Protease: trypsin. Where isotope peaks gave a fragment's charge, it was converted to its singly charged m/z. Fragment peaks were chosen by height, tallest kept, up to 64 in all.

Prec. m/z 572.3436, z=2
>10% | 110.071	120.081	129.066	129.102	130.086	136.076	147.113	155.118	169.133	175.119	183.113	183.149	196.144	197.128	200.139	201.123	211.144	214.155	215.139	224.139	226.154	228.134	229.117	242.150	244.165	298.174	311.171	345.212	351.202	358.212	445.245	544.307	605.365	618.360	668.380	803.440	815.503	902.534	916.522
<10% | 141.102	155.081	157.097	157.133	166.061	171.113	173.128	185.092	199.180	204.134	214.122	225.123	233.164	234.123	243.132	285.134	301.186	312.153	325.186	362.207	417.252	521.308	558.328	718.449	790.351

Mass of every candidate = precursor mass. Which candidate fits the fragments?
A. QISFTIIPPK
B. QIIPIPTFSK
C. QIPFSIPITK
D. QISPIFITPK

Answer: D, QISPIFITPK. b and y ion matches: 5 for A, 3 for B, 3 for C and 8 for D.

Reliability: firm, 99%
Annotation:
m/z 120.081: immonium F
m/z 244.165: y2
m/z 214.155: a2
m/z 129.102: y1-H2O
m/z 147.113: y1
m/z 345.212: y3
m/z 605.365: y5
m/z 130.086: y1-NH3
m/z 815.503: y7
m/z 224.139: b2-H2O
m/z 358.212: int PIF
m/z 445.245: int SPIF
m/z 902.534: y8
m/z 311.171: b3-H2O
m/z 226.154: y2-H2O
m/z 668.380: b6-H2O
m/z 242.150: b2
m/z 298.174: int ISP
m/z 225.123: b2-NH3
m/z 312.153: b3-NH3
m/z 301.186: a3
m/z 718.449: y6
m/z 362.207: int FIT
m/z 521.308: b5-H2O